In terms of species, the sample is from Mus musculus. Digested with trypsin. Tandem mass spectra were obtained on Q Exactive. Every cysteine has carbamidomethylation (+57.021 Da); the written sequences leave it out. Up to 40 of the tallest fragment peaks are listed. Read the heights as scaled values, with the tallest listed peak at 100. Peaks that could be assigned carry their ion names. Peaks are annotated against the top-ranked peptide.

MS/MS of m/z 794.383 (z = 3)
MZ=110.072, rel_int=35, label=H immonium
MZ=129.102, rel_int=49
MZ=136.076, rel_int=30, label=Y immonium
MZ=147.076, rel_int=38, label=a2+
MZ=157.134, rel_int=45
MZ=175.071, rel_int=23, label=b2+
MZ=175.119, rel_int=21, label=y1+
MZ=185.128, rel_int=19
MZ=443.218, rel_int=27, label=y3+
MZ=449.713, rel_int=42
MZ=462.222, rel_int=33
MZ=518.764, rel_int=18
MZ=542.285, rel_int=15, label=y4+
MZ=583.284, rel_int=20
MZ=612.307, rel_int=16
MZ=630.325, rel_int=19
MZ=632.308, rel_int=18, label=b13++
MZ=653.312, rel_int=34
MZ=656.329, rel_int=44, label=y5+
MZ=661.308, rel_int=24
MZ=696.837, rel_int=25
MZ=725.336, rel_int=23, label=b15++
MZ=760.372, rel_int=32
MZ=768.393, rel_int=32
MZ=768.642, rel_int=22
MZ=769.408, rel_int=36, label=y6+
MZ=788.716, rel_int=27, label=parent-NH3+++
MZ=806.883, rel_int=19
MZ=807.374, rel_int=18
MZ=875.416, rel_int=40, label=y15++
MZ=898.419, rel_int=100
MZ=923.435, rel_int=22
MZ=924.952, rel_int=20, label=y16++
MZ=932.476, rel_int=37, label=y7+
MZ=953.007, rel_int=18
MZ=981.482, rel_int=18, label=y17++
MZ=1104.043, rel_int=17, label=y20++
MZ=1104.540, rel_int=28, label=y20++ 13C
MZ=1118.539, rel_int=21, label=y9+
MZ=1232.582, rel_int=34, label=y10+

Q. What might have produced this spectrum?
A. SSSGTLVHGHSVNGEYLNVHMR
Assignment confidence: 0.99

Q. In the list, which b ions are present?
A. b2, b13 and b15.

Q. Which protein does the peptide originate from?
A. Laminin subunit alpha-4 (Lama4, P97927), residues 1673 to 1694.

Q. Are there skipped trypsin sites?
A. Missed cleavages: none.